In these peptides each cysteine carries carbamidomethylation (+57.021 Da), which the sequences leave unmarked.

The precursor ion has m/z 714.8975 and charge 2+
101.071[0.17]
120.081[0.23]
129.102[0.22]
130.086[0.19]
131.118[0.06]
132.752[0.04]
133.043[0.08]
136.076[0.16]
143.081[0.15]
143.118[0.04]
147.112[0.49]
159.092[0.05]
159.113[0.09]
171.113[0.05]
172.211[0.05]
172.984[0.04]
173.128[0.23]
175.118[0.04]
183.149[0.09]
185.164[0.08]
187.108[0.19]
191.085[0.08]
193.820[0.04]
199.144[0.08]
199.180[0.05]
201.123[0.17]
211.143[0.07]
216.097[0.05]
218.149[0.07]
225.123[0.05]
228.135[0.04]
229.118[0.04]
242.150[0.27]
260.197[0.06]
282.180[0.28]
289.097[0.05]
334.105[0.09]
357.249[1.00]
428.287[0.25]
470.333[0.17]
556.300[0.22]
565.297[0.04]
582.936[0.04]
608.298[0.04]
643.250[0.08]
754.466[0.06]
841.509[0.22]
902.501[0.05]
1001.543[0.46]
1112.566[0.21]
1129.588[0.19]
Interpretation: VSIQCSGNLLPIK
Certainty: very high, 99%
Molecular formula: C62H109N17O19S | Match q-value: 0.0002 | Protein match: Death domain-containing protein (TRIADDRAFT_24276, B3RVS2) | Position in protein: 401-413 | Neutral mass: 1427.780 Da | Residues whose order the peaks leave open: V1-S2, I3-Q4, S6-L9
Ion assignments: 147.112 y1; 260.197 y2; 357.249 y3; 470.333 y4; 841.509 y8; 1001.543 y9; 187.108 b2; 129.102 y1-H2O; 130.086 y1-NH3; 1112.566 y10-NH3; 556.300 y10-H2O++; 282.180 b3-H2O; 159.113 a2; 173.128 int. SI-CO; 183.149 int. LP-CO; 201.123 int. SI; 211.143 int. LP; 228.135 int. NL; 242.150 int. IQ; 289.097 int. QC; 101.071 imm Q; 133.043 imm C(cam)

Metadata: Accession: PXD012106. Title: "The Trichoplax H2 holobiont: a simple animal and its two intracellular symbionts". Organism of origin: Trichoplax sp. H2. Sample details: material: whole animals. The proteins underwent trypsin digestion. Fragment spectra were generated by HCD and measured on Q Exactive.